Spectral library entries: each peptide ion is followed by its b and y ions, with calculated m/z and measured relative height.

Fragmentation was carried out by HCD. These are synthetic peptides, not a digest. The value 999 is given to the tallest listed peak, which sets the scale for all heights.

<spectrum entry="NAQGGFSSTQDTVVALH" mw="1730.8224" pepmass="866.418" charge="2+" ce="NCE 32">
<peak_list>
  <Peak mz="156.077" intensity="999" label="y1+"/>
  <Peak mz="186.087" intensity="180" label="b2+"/>
  <Peak mz="269.161" intensity="320" label="y2+"/>
  <Peak mz="314.146" intensity="310" label="b3+"/>
  <Peak mz="340.198" intensity="509" label="y3+"/>
  <Peak mz="371.167" intensity="60" label="b4+"/>
  <Peak mz="428.189" intensity="70" label="b5+"/>
  <Peak mz="439.266" intensity="390" label="y4+"/>
  <Peak mz="538.335" intensity="100" label="y5+"/>
  <Peak mz="575.257" intensity="50" label="b6+"/>
  <Peak mz="639.382" intensity="160" label="y6+"/>
  <Peak mz="754.409" intensity="140" label="y7+"/>
  <Peak mz="882.468" intensity="100" label="y8+"/>
  <Peak mz="983.516" intensity="170" label="y9+"/>
  <Peak mz="1070.548" intensity="240" label="y10+"/>
  <Peak mz="1093.454" intensity="30" label="b11+"/>
  <Peak mz="1157.580" intensity="380" label="y11+"/>
  <Peak mz="1304.648" intensity="90" label="y12+"/>
  <Peak mz="1361.670" intensity="100" label="y13+"/>
  <Peak mz="1418.691" intensity="310" label="y14+"/>
</peak_list>
</spectrum>

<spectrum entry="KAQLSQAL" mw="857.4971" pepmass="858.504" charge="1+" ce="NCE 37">
<peak_list>
  <Peak mz="132.102" intensity="146" label="y1+"/>
  <Peak mz="200.139" intensity="375" label="b2+"/>
  <Peak mz="203.139" intensity="62" label="y2+"/>
  <Peak mz="328.198" intensity="999" label="b3+"/>
  <Peak mz="331.198" intensity="62" label="y3+"/>
  <Peak mz="441.282" intensity="593" label="b4+"/>
  <Peak mz="528.314" intensity="229" label="b5+"/>
  <Peak mz="656.373" intensity="104" label="b6+"/>
  <Peak mz="727.410" intensity="177" label="b7+"/>
</peak_list>
</spectrum>

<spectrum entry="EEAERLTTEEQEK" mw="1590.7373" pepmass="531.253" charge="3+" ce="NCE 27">
<peak_list>
  <Peak mz="147.113" intensity="50" label="y1+"/>
  <Peak mz="259.092" intensity="60" label="b2+"/>
  <Peak mz="276.155" intensity="40" label="y2+"/>
  <Peak mz="382.177" intensity="90" label="y6++"/>
  <Peak mz="404.214" intensity="50" label="y3+"/>
  <Peak mz="432.701" intensity="20" label="y7++"/>
  <Peak mz="489.243" intensity="10" label="y8++"/>
  <Peak mz="533.257" intensity="230" label="y4+"/>
  <Peak mz="567.293" intensity="230" label="y9++"/>
  <Peak mz="631.815" intensity="290" label="y10++"/>
  <Peak mz="662.299" intensity="320" label="y5+"/>
  <Peak mz="667.333" intensity="999" label="y11++"/>
  <Peak mz="731.855" intensity="90" label="y12++"/>
  <Peak mz="763.347" intensity="579" label="y6+"/>
  <Peak mz="829.405" intensity="20" label="b7+"/>
  <Peak mz="864.395" intensity="140" label="y7+"/>
  <Peak mz="977.479" intensity="20" label="y8+"/>
</peak_list>
</spectrum>

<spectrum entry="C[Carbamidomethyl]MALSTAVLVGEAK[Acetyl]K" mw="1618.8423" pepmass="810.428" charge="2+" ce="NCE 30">
<peak_list>
  <Peak mz="147.113" intensity="40" label="y1+"/>
  <Peak mz="292.078" intensity="390" label="b2+"/>
  <Peak mz="317.218" intensity="90" label="y2+"/>
  <Peak mz="363.116" intensity="999" label="b3+"/>
  <Peak mz="388.255" intensity="130" label="y3+"/>
  <Peak mz="476.200" intensity="110" label="b4+"/>
  <Peak mz="517.298" intensity="50" label="y4+"/>
  <Peak mz="563.232" intensity="30" label="b5+"/>
  <Peak mz="574.320" intensity="400" label="y5+"/>
  <Peak mz="673.388" intensity="210" label="y6+"/>
  <Peak mz="735.316" intensity="30" label="b7+"/>
  <Peak mz="786.472" intensity="290" label="y7+"/>
  <Peak mz="834.385" intensity="30" label="b8+"/>
  <Peak mz="885.540" intensity="230" label="y8+"/>
  <Peak mz="956.578" intensity="220" label="y9+"/>
  <Peak mz="1057.625" intensity="250" label="y10+"/>
  <Peak mz="1144.657" intensity="609" label="y11+"/>
  <Peak mz="1257.741" intensity="230" label="y12+"/>
  <Peak mz="1328.778" intensity="230" label="y13+"/>
</peak_list>
</spectrum>

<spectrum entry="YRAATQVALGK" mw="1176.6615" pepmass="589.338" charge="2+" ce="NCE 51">
<peak_list>
  <Peak mz="147.113" intensity="480" label="y1+"/>
  <Peak mz="204.134" intensity="729" label="y2+"/>
  <Peak mz="282.150" intensity="80" label="b5++"/>
  <Peak mz="317.218" intensity="80" label="y3+"/>
  <Peak mz="320.172" intensity="240" label="b2+"/>
  <Peak mz="346.180" intensity="70" label="b6++"/>
  <Peak mz="391.209" intensity="80" label="b3+"/>
  <Peak mz="462.246" intensity="170" label="b4+"/>
  <Peak mz="563.294" intensity="350" label="b5+"/>
  <Peak mz="691.352" intensity="999" label="b6+"/>
  <Peak mz="790.421" intensity="210" label="b7+"/>
  <Peak mz="861.458" intensity="60" label="b8+"/>
</peak_list>
</spectrum>

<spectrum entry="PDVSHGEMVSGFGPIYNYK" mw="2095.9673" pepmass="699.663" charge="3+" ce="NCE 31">
<peak_list>
  <Peak mz="147.113" intensity="410" label="y1+"/>
  <Peak mz="213.087" intensity="310" label="b2+"/>
  <Peak mz="297.138" intensity="50" label="b6++"/>
  <Peak mz="310.176" intensity="170" label="y2+"/>
  <Peak mz="312.155" intensity="80" label="b3+"/>
  <Peak mz="361.659" intensity="999" label="b7++"/>
  <Peak mz="399.213" intensity="460" label="y6++"/>
  <Peak mz="424.219" intensity="370" label="y3+"/>
  <Peak mz="427.179" intensity="649" label="b8++"/>
  <Peak mz="476.713" intensity="70" label="b9++"/>
  <Peak mz="536.246" intensity="150" label="b5+"/>
  <Peak mz="548.740" intensity="140" label="b11++"/>
  <Peak mz="587.282" intensity="859" label="y4+"/>
  <Peak mz="593.268" intensity="60" label="b6+"/>
  <Peak mz="722.310" intensity="649" label="b7+"/>
  <Peak mz="781.371" intensity="50" label="y14++"/>
  <Peak mz="797.419" intensity="769" label="y6+"/>
  <Peak mz="853.351" intensity="689" label="b8+"/>
  <Peak mz="952.419" intensity="300" label="b9+"/>
  <Peak mz="1000.465" intensity="80" label="y18++"/>
  <Peak mz="1001.509" intensity="280" label="y8+"/>
  <Peak mz="1039.451" intensity="60" label="b10+"/>
  <Peak mz="1058.531" intensity="280" label="y9+"/>
  <Peak mz="1096.473" intensity="320" label="b11+"/>
  <Peak mz="1145.563" intensity="559" label="y10+"/>
  <Peak mz="1243.541" intensity="100" label="b12+"/>
  <Peak mz="1300.563" intensity="70" label="b13+"/>
</peak_list>
</spectrum>

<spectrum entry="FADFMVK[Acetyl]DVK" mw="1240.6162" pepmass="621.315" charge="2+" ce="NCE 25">
<peak_list>
  <Peak mz="147.113" intensity="100" label="y1+"/>
  <Peak mz="219.113" intensity="500" label="b2+"/>
  <Peak mz="246.181" intensity="80" label="y2+"/>
  <Peak mz="334.140" intensity="470" label="b3+"/>
  <Peak mz="361.208" intensity="130" label="y3+"/>
  <Peak mz="381.215" intensity="20" label="y6++"/>
  <Peak mz="454.749" intensity="40" label="y7++"/>
  <Peak mz="481.208" intensity="110" label="b4+"/>
  <Peak mz="512.263" intensity="50" label="y8++"/>
  <Peak mz="531.314" intensity="310" label="y4+"/>
  <Peak mz="547.781" intensity="20" label="y9++"/>
  <Peak mz="612.249" intensity="110" label="b5+"/>
  <Peak mz="630.382" intensity="529" label="y5+"/>
  <Peak mz="711.317" intensity="90" label="b6+"/>
  <Peak mz="761.423" intensity="559" label="y6+"/>
  <Peak mz="881.423" intensity="40" label="b7+"/>
  <Peak mz="908.491" intensity="390" label="y7+"/>
  <Peak mz="996.450" intensity="40" label="b8+"/>
  <Peak mz="1023.518" intensity="999" label="y8+"/>
  <Peak mz="1094.555" intensity="210" label="y9+"/>
  <Peak mz="1095.518" intensity="100" label="b9+"/>
</peak_list>
</spectrum>

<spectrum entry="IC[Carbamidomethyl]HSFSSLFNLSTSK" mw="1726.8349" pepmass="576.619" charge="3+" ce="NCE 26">
<peak_list>
  <Peak mz="147.113" intensity="30" label="y1+"/>
  <Peak mz="234.145" intensity="70" label="y2+"/>
  <Peak mz="268.158" intensity="10" label="y5++"/>
  <Peak mz="274.122" intensity="20" label="b2+"/>
  <Peak mz="323.144" intensity="20" label="b5++"/>
  <Peak mz="325.179" intensity="30" label="y6++"/>
  <Peak mz="335.193" intensity="100" label="y3+"/>
  <Peak mz="366.660" intensity="30" label="b6++"/>
  <Peak mz="398.714" intensity="240" label="y7++"/>
  <Peak mz="410.176" intensity="70" label="b7++"/>
  <Peak mz="411.181" intensity="40" label="b3+"/>
  <Peak mz="422.225" intensity="410" label="y4+"/>
  <Peak mz="455.256" intensity="60" label="y8++"/>
  <Peak mz="466.718" intensity="100" label="b8++"/>
  <Peak mz="498.213" intensity="40" label="b4+"/>
  <Peak mz="535.309" intensity="360" label="y5+"/>
  <Peak mz="540.253" intensity="50" label="b9++"/>
  <Peak mz="597.274" intensity="90" label="b10++"/>
  <Peak mz="645.281" intensity="80" label="b5+"/>
  <Peak mz="649.352" intensity="889" label="y6+"/>
  <Peak mz="653.816" intensity="40" label="b11++"/>
  <Peak mz="727.867" intensity="20" label="y13++"/>
  <Peak mz="732.313" intensity="90" label="b6+"/>
  <Peak mz="796.420" intensity="999" label="y7+"/>
  <Peak mz="807.883" intensity="40" label="y14++"/>
  <Peak mz="819.345" intensity="350" label="b7+"/>
  <Peak mz="909.504" intensity="90" label="y8+"/>
  <Peak mz="932.429" intensity="250" label="b8+"/>
  <Peak mz="996.536" intensity="50" label="y9+"/>
  <Peak mz="1079.498" intensity="50" label="b9+"/>
  <Peak mz="1083.568" intensity="30" label="y10+"/>
  <Peak mz="1193.541" intensity="40" label="b10+"/>
</peak_list>
</spectrum>

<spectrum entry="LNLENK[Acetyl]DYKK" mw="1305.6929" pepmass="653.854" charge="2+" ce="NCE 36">
<peak_list>
  <Peak mz="147.113" intensity="170" label="y1+"/>
  <Peak mz="228.134" intensity="999" label="b2+"/>
  <Peak mz="275.208" intensity="150" label="y2+"/>
  <Peak mz="341.218" intensity="100" label="b3+"/>
  <Peak mz="419.227" intensity="10" label="y6++"/>
  <Peak mz="438.271" intensity="260" label="y3+"/>
  <Peak mz="540.290" intensity="90" label="y8++"/>
  <Peak mz="553.298" intensity="200" label="y4+"/>
  <Peak mz="597.312" intensity="40" label="y9++"/>
  <Peak mz="723.404" intensity="150" label="y5+"/>
  <Peak mz="837.446" intensity="460" label="y6+"/>
  <Peak mz="966.489" intensity="450" label="y7+"/>
  <Peak mz="1079.573" intensity="350" label="y8+"/>
  <Peak mz="1193.616" intensity="110" label="y9+"/>
</peak_list>
</spectrum>

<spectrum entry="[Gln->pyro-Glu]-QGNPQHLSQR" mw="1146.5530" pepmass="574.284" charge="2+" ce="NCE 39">
<peak_list>
  <Peak mz="169.061" intensity="50" label="b2+"/>
  <Peak mz="175.119" intensity="270" label="y1+"/>
  <Peak mz="283.104" intensity="370" label="b3+"/>
  <Peak mz="303.178" intensity="100" label="y2+"/>
  <Peak mz="320.680" intensity="240" label="y5++"/>
  <Peak mz="323.141" intensity="10" label="b6++"/>
  <Peak mz="380.156" intensity="180" label="b4+"/>
  <Peak mz="384.709" intensity="30" label="y6++"/>
  <Peak mz="390.210" intensity="689" label="y3+"/>
  <Peak mz="433.236" intensity="320" label="y7++"/>
  <Peak mz="490.257" intensity="10" label="y8++"/>
  <Peak mz="503.294" intensity="699" label="y4+"/>
  <Peak mz="508.215" intensity="50" label="b5+"/>
  <Peak mz="640.353" intensity="999" label="y5+"/>
  <Peak mz="645.274" intensity="140" label="b6+"/>
  <Peak mz="758.358" intensity="40" label="b7+"/>
  <Peak mz="768.411" intensity="200" label="y6+"/>
  <Peak mz="845.390" intensity="10" label="b8+"/>
  <Peak mz="865.464" intensity="140" label="y7+"/>
</peak_list>
</spectrum>

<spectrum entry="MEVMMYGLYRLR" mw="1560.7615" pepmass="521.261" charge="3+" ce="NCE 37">
<peak_list>
  <Peak mz="175.119" intensity="280" label="y1+"/>
  <Peak mz="261.090" intensity="569" label="b2+"/>
  <Peak mz="288.203" intensity="60" label="y2+"/>
  <Peak mz="304.187" intensity="10" label="y4++"/>
  <Peak mz="360.159" intensity="150" label="b3+"/>
  <Peak mz="389.240" intensity="90" label="y6++"/>
  <Peak mz="444.304" intensity="20" label="y3+"/>
  <Peak mz="470.772" intensity="220" label="y7++"/>
  <Peak mz="536.292" intensity="470" label="y8++"/>
  <Peak mz="601.812" intensity="799" label="y9++"/>
  <Peak mz="607.367" intensity="50" label="y4+"/>
  <Peak mz="651.346" intensity="999" label="y10++"/>
  <Peak mz="715.868" intensity="490" label="y11++"/>
  <Peak mz="720.452" intensity="30" label="y5+"/>
  <Peak mz="777.473" intensity="140" label="y6+"/>
  <Peak mz="940.536" intensity="120" label="y7+"/>
  <Peak mz="1071.577" intensity="90" label="y8+"/>
  <Peak mz="1202.617" intensity="30" label="y9+"/>
</peak_list>
</spectrum>

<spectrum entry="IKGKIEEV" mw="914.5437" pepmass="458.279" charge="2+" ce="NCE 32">
<peak_list>
  <Peak mz="118.086" intensity="250" label="y1+"/>
  <Peak mz="242.186" intensity="90" label="b2+"/>
  <Peak mz="247.129" intensity="70" label="y2+"/>
  <Peak mz="299.208" intensity="190" label="b3+"/>
  <Peak mz="401.737" intensity="420" label="y7++"/>
  <Peak mz="427.303" intensity="90" label="b4+"/>
  <Peak mz="669.429" intensity="70" label="b6+"/>
  <Peak mz="674.372" intensity="999" label="y6+"/>
  <Peak mz="798.472" intensity="70" label="b7+"/>
  <Peak mz="802.467" intensity="709" label="y7+"/>
</peak_list>
</spectrum>

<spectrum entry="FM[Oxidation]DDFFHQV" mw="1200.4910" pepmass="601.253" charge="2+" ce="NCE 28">
<peak_list>
  <Peak mz="118.086" intensity="20" label="y1+"/>
  <Peak mz="246.145" intensity="150" label="y2+"/>
  <Peak mz="295.111" intensity="300" label="b2+"/>
  <Peak mz="383.204" intensity="410" label="y3+"/>
  <Peak mz="410.138" intensity="100" label="b3+"/>
  <Peak mz="478.684" intensity="60" label="b7++"/>
  <Peak mz="525.165" intensity="100" label="b4+"/>
  <Peak mz="527.719" intensity="150" label="y8++"/>
  <Peak mz="530.272" intensity="180" label="y4+"/>
  <Peak mz="542.713" intensity="170" label="b8++"/>
  <Peak mz="672.233" intensity="60" label="b5+"/>
  <Peak mz="677.341" intensity="200" label="y5+"/>
  <Peak mz="792.367" intensity="200" label="y6+"/>
  <Peak mz="819.302" intensity="40" label="b6+"/>
  <Peak mz="907.394" intensity="999" label="y7+"/>
  <Peak mz="956.361" intensity="100" label="b7+"/>
  <Peak mz="1054.430" intensity="230" label="y8+"/>
</peak_list>
</spectrum>

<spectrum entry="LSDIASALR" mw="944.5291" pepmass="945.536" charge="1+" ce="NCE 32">
<peak_list>
  <Peak mz="175.119" intensity="290" label="y1+"/>
  <Peak mz="288.203" intensity="40" label="y2+"/>
  <Peak mz="316.150" intensity="180" label="b3+"/>
  <Peak mz="359.240" intensity="30" label="y3+"/>
  <Peak mz="429.234" intensity="140" label="b4+"/>
  <Peak mz="446.272" intensity="30" label="y4+"/>
  <Peak mz="500.271" intensity="110" label="b5+"/>
  <Peak mz="517.309" intensity="50" label="y5+"/>
  <Peak mz="630.393" intensity="999" label="y6+"/>
  <Peak mz="658.341" intensity="40" label="b7+"/>
  <Peak mz="745.420" intensity="70" label="y7+"/>
  <Peak mz="771.425" intensity="30" label="b8+"/>
</peak_list>
</spectrum>